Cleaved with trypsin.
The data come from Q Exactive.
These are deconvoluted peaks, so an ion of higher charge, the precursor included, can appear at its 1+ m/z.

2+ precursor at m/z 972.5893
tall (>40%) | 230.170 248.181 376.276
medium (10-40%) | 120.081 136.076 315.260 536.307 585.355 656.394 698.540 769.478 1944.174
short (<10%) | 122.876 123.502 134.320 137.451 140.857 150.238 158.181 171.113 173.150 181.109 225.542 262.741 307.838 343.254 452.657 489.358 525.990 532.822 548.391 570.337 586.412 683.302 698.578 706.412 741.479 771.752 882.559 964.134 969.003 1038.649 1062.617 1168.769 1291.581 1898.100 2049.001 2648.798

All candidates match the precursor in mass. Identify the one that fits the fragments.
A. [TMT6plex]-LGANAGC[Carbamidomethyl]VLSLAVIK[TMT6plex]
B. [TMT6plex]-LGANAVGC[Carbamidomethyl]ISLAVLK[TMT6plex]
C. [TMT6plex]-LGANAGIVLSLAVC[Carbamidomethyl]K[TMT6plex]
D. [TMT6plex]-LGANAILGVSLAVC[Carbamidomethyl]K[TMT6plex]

D fits best. b and y ions that find a matching peak: 5 for A, 5 for B, 7 for C and 10 for D.

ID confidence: secure
Matched peaks: 230.17 is intact tag | 376.28 is y1 | 1944.17 is precursor | 585.36 is b4 | 656.39 is b5 | 769.48 is b6 | 536.31 is y2 | 315.26 is a1 | 882.56 is b7 | 1062.62 is y8 | 343.25 is b1 | 1038.65 is b9 | 706.41 is y4 | 741.48 is a6